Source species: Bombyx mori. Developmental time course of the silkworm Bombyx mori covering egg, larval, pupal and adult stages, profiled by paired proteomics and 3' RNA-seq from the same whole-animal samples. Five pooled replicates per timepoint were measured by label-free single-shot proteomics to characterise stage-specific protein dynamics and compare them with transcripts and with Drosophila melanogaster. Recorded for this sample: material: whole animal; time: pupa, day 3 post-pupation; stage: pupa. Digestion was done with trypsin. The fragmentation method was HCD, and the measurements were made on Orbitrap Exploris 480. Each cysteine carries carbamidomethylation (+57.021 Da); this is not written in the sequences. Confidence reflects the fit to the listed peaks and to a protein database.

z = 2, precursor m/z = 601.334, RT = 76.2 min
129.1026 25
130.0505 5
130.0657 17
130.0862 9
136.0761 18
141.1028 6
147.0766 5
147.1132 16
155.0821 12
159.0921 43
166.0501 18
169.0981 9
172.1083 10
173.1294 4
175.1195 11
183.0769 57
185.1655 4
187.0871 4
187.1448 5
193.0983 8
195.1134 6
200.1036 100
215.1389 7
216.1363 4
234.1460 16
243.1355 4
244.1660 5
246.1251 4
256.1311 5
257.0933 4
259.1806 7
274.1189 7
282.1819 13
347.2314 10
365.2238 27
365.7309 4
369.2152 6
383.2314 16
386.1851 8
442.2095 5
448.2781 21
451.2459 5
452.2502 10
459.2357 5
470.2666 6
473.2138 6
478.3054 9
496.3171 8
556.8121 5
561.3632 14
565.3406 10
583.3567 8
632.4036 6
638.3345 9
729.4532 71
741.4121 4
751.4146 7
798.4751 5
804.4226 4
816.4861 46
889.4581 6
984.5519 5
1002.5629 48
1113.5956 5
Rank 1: AQWSPALTISK (very high)
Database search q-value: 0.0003
Protein match: E2 ubiquitin-conjugating enzyme (A0A8R2APC3)
Precursor neutral mass: 1200.653 Da
Ion assignments: 129.1026 (y1-H2O), 130.0862 (y1-NH3), 141.1028 (internal-PA-CO), 147.1132 (y1), 159.0921 (imm W), 169.0981 (internal-PA), 172.1083 (a2), 183.0769 (b2-NH3), 187.1448 (internal-LT-CO), 200.1036 (b2), 215.1389 (internal-LT), 216.1363 (y2-H2O), 234.1460 (y2), 246.1251 (internal-WS-CO), 256.1311 (internal-SPA), 274.1189 (internal-WS), 282.1819 (internal-PAL), 347.2314 (y3), 369.2152 (internal-SPAL), 383.2314 (internal-PALT), 386.1851 (b3), 442.2095 (internal-WSPA), 448.2781 (y4), 473.2138 (b4), 496.3171 (internal-PALTI), 556.8121 (y10-H2O(2+)), 561.3632 (y5), 632.4036 (y6), 729.4532 (y7), 798.4751 (y8-H2O), 816.4861 (y8), 984.5519 (y9-H2O), 1002.5629 (y9), 1113.5956 (y10-NH3)